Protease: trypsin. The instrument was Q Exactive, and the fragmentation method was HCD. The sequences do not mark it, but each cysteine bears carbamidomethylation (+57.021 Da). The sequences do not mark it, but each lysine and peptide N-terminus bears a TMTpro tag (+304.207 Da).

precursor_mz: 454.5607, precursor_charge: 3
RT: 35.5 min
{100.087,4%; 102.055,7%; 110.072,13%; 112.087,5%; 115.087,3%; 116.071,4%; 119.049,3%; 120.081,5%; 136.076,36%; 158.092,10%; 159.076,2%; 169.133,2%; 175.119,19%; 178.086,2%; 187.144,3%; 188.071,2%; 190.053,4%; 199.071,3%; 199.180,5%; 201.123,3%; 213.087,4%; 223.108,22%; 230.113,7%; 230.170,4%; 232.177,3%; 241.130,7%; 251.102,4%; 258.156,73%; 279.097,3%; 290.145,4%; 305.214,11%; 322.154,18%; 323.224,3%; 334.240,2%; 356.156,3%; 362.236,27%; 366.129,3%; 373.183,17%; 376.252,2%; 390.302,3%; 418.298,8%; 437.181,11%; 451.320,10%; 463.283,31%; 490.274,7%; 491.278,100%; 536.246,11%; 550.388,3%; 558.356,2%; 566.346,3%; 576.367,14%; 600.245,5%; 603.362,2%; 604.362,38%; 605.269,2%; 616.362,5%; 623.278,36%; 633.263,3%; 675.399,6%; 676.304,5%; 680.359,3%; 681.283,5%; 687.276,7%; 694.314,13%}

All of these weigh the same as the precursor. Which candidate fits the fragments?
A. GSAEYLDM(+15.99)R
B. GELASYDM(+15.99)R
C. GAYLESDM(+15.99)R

Answer B: GELASYDM(+15.99)R. Looking at matched b and y ions, we get 4 for A, 9 for B and 4 for C.

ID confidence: 99%
Fragment matches: 102.055 is E immonium, 112.087 is R-NH3 immonium, 136.076 is Y immonium, 158.092 is y1-NH3, 159.076 is int AS, 175.119 is y1, 223.108 is int SY-CO, 251.102 is int SY, 258.156 is y2-CH4SO, 279.097 is int YD, 305.214 is whole tag, 322.154 is y2, 334.240 is a1, 362.236 is b1, 366.129 is int SYD, 373.183 is y3-CH4SO, 437.181 is y3, 463.283 is a2, 491.278 is b2, 536.246 is y4-CH4SO, 576.367 is a3, 600.245 is y4, 604.362 is b3, 623.278 is y5-CH4SO, 675.399 is b4, 687.276 is y5, 694.314 is y6-CH4SO